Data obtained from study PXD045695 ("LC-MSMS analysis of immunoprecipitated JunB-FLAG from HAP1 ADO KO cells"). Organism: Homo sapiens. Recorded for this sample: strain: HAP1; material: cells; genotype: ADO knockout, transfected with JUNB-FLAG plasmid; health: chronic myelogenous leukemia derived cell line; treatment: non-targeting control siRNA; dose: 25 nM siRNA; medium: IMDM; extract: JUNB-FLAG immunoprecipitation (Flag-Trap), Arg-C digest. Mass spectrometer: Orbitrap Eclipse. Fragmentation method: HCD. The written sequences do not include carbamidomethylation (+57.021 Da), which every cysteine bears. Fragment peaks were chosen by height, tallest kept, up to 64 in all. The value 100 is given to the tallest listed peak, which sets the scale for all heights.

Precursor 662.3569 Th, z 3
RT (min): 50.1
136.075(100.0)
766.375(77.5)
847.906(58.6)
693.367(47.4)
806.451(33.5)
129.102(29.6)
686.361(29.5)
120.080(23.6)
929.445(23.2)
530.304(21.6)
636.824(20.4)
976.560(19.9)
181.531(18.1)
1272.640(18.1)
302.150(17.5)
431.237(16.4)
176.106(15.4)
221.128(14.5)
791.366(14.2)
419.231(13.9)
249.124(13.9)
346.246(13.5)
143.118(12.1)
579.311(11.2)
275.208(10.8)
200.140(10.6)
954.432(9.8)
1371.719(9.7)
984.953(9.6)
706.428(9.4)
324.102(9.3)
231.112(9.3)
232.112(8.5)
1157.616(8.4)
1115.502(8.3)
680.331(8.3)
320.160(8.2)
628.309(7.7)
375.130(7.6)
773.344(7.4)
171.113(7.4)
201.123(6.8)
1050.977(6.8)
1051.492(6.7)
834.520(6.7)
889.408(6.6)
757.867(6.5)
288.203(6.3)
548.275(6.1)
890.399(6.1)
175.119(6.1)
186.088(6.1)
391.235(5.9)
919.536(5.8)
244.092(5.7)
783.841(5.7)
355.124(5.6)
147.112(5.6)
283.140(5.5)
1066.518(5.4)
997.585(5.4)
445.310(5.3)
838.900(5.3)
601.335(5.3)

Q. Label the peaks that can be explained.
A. 175.119 is y1 +R; 431.237 is y3 +QQ; 530.304 is y4 +V; 693.367 is y5 +Y; 806.451 is y6 +L; 919.536 is y7 +L; 976.560 is y8 +G; 601.335 is y10^2+ +PQ; 186.088 is b2 +GQ; 628.309 is b6; 1066.518 is b11; 766.375 is b8-H2O; 283.140 is GPQ internal; 136.075 is imm. Y

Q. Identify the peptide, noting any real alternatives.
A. GQSVQQVGPQGLLYVQQR
ID confidence: 99%